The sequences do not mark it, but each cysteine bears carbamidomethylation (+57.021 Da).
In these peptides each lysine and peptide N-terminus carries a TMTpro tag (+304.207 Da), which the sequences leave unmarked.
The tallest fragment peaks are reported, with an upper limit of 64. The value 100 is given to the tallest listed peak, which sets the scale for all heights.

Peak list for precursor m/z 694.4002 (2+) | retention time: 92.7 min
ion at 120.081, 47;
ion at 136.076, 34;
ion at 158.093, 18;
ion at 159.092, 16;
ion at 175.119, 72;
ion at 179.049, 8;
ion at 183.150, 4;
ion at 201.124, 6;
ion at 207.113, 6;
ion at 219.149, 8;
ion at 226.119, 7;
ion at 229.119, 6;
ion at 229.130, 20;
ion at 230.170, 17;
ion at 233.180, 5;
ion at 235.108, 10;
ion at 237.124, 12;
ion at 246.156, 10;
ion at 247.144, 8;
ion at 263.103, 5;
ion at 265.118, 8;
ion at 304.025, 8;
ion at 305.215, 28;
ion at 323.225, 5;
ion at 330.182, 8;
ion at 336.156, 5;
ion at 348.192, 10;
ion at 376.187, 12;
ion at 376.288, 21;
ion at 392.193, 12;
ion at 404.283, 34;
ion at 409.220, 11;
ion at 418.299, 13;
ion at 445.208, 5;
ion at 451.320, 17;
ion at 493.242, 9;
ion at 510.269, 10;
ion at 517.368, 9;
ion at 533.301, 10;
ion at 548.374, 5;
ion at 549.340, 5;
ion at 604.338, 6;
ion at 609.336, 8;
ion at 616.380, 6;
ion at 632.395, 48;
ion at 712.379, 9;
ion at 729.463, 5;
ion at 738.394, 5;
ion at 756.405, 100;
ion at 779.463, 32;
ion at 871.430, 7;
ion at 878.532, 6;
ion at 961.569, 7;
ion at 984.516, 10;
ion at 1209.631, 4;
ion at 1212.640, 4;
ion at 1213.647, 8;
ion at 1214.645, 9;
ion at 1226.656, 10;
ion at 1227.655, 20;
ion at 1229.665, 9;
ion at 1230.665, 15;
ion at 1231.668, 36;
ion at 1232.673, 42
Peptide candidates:
* VLDFVTYAR: firm, 99%
Mods: only the fixed ones
Molecular formula: C59[13C]7H103N13[15N]2O17
Mass error: +1.9 ppm
Explained intensity: 68%
Backbone bonds with an ion: 8 of 8
Source protein: Cytochrome P450 family 8 subfamily B member 1 (Cyp8b1, G3V8J2)
Location: 94-102
Taxon: Rattus norvegicus
Explained peaks:
F immonium 120.08
Y immonium 136.08
y(1)-NH3 158.09
y(1) 175.12
int. VT 201.12
int. YA-CO 207.11
int. FV-CO 219.15
int. LD 229.12
y(2)-NH3 229.13
int. YA 235.11
int. TY-CO 237.12
y(2) 246.16
int. FV 247.14
int. DF 263.10
int. TY 265.12
tag ion 305.22
int. FVT-H2O 330.18
int. TYA 336.16
int. FVT 348.19
int. LDF 376.19
a(1) 376.29
y(3)-NH3 392.19
b(1) 404.28
y(3) 409.22
y(4)-NH3 493.24
y(4) 510.27
b(2) 517.37
y(5) 609.34
b(3) 632.40
y(6)-H2O 738.39
y(6) 756.41
b(4) 779.46
y(7) 871.43
b(5) 878.53
b(6)-H2O 961.57
y(8) 984.52

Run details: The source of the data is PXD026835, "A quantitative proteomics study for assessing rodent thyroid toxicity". The sample comes from Rattus norvegicus. Experimental condition: strain: Wistar (RjHan:WI), male; material: liver; fraction: 1. The peptides result from digestion with trypsin. Instrument: Q Exactive HF; fragmentation: HCD.